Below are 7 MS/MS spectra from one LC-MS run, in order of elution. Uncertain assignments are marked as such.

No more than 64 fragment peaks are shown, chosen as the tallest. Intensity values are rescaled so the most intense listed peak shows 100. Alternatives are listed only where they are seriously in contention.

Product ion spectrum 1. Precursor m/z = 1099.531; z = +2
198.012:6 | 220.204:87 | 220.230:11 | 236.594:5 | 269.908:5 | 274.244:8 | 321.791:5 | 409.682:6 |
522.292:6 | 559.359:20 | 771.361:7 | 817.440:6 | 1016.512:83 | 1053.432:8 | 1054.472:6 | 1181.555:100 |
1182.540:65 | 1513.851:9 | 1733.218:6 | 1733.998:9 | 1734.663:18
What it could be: {"SMAGWNKDYKPGPYPQTEK picked at isotope +1": "possible, 55%"}
Labelled peaks:
m/z 1016.512: y9
m/z 1053.432: b9
m/z 1181.555: b10

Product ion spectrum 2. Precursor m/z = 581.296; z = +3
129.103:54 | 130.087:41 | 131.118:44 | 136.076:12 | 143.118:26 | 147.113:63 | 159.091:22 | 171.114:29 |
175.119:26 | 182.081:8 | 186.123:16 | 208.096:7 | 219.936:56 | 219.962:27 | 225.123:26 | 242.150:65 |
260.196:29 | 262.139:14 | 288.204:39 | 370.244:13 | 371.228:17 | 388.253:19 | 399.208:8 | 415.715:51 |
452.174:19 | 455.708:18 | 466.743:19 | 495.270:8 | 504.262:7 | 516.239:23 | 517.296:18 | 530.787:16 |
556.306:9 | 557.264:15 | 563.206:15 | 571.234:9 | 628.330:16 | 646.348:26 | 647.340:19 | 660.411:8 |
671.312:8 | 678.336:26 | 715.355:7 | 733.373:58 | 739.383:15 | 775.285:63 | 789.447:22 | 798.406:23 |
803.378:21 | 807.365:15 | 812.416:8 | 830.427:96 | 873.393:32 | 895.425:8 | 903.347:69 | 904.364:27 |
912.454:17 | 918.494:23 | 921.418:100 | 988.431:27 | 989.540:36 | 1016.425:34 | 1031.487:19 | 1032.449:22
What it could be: {"LQK[+57.0215]EAGNNPSEEQLK": "likely, 65%", "LQKE[+57.0215]AGNNPSEEQLK": "unlikely, 10%"}
Labelled peaks under the best match:
m/z 129.103: y1-H2O
m/z 130.087: y1-NH3
m/z 147.113: y1
m/z 225.123: b2-NH3
m/z 242.150: b2
m/z 260.196: y2
m/z 370.244: y3-H2O
m/z 371.228: y3-NH3
m/z 388.253: y3
m/z 415.715: y7++
m/z 517.296: y4
m/z 556.306: b4
m/z 571.234: internal PSEEQ
m/z 628.330: y5-H2O
m/z 646.348: y5
m/z 715.355: y6-H2O
m/z 733.373: y6
m/z 798.406: b7
m/z 812.416: y7-H2O
m/z 830.427: y7
m/z 895.425: b8-NH3
m/z 912.454: b8

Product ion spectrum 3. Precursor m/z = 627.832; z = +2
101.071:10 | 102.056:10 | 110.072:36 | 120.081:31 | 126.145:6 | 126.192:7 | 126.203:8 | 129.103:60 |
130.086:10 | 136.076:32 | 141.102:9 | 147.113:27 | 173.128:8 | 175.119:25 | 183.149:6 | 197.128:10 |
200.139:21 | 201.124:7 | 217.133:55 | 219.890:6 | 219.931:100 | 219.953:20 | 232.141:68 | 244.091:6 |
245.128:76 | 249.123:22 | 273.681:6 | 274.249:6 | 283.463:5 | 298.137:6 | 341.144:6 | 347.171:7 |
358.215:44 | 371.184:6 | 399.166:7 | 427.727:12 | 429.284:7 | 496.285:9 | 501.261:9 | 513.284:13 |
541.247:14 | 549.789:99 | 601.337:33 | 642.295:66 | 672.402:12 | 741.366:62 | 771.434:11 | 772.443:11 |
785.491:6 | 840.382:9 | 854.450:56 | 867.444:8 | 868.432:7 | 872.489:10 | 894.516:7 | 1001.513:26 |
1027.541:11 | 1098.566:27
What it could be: {"GVPFLVTH[+57.0215]DGR": "likely, 75%"}
Labelled peaks:
m/z 110.072: immonium H
m/z 120.081: immonium F
m/z 129.103: a2
m/z 173.128: internal VT-CO
m/z 175.119: y1
m/z 197.128: internal VP
m/z 201.124: internal VT
m/z 217.133: internal PF-CO
m/z 232.141: y2
m/z 245.128: internal PF
m/z 347.171: y3
m/z 358.215: internal PFL
m/z 371.184: y6++
m/z 427.727: y7++
m/z 501.261: y8++
m/z 541.247: y4
m/z 549.789: y9++
m/z 642.295: y5
m/z 741.366: y6
m/z 854.450: y7
m/z 1001.513: y8
m/z 1098.566: y9

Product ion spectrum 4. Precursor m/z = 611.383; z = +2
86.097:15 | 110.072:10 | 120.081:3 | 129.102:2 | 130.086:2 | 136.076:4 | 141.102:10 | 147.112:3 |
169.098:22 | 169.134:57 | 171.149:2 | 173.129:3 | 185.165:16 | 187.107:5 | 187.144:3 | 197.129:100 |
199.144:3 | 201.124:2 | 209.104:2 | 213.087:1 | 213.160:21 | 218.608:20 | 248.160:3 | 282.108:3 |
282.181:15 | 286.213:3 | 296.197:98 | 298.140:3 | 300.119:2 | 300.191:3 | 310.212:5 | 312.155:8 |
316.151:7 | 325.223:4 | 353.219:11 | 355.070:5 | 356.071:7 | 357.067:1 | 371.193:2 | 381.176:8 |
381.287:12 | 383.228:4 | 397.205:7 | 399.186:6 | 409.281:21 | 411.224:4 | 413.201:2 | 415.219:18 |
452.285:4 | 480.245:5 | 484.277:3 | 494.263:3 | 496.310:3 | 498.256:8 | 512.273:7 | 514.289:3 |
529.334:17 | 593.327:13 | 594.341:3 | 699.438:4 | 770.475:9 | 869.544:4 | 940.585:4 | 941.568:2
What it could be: {"PALAVAAVPAITK": "confident, 99%"}
Modified residues: none; Cleavages seen: 8 of 12; Order not shown by the fragments: P1-A2, A7-V8, P9-I11
Labelled peaks:
m/z 86.097: immonium L/I
m/z 129.102: y1-H2O
m/z 130.086: y1-NH3
m/z 141.102: a2
m/z 147.112: y1
m/z 169.098: b2
m/z 248.160: y2
m/z 282.181: b3
m/z 325.223: a4
m/z 353.219: b4
m/z 452.285: b5
m/z 529.334: y5
m/z 699.438: y7
m/z 770.475: y8
m/z 869.544: y9
m/z 940.585: y10

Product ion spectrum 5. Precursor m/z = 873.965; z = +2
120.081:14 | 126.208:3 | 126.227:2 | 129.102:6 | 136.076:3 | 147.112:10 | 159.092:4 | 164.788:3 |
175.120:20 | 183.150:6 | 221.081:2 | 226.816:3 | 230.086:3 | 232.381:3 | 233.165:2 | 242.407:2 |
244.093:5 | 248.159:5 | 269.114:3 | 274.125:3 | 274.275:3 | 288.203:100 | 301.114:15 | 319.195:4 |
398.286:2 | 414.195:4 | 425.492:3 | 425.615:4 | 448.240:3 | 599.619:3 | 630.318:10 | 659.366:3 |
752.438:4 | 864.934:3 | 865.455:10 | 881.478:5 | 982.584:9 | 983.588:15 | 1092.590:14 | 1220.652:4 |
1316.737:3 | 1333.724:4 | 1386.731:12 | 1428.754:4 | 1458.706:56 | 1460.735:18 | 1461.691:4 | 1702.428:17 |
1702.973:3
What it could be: {"NEGLLQPLEGLIEATK with a sodium ion in place of a proton (+21.982 Da) (unlocalised)": "probable, 90%"}
Labelled peaks:
m/z 129.102: y1-H2O
m/z 147.112: y1
m/z 244.093: b2
m/z 248.159: y2
m/z 301.114: b3
m/z 319.195: y3
m/z 414.195: b4
m/z 448.240: y4
m/z 752.438: y14++
m/z 865.455: precursor-NH3++
m/z 1092.590: y10
m/z 1220.652: y11
m/z 1333.724: y12
m/z 1428.754: b13

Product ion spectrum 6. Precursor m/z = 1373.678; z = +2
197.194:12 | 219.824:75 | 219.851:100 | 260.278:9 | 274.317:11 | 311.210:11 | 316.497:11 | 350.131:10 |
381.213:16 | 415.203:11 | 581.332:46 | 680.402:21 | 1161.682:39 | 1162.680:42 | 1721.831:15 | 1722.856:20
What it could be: {"FLWDAYNIDESNDPTALVVSIAYK picked at isotope +2": "unlikely, 30%", "FLWDAYNIDESN[+0.9840]DPTALVVSIAYK picked at isotope +1": "unlikely, 25%"}
Labelled peaks under the best match:
m/z 381.213: y3
m/z 581.332: y5
m/z 680.402: y6
m/z 1161.682: y11
m/z 1162.680: y11 13C
m/z 1721.831: y16

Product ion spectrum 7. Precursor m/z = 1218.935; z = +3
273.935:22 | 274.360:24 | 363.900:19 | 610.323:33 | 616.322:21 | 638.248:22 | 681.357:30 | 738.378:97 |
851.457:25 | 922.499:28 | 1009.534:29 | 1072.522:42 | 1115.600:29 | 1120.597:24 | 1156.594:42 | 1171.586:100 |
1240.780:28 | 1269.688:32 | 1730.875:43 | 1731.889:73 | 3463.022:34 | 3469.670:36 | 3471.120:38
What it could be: {"SSEVSSDNPIYGPFFGVMGAASAIIFSALGAAYGTAK picked at isotope +1": "possible, 55%"}
Labelled peaks:
m/z 610.323: y6
m/z 681.357: y7
m/z 738.378: y8
m/z 851.457: y9
m/z 922.499: y10
m/z 1009.534: y11
m/z 1156.594: y12
m/z 1269.688: y13

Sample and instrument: Sample from Drosophila melanogaster. Sample conditions: material: flight muscle. The proteins had been digested by trypsin. The spectra come from Q Exactive HF, and fragmentation was by HCD.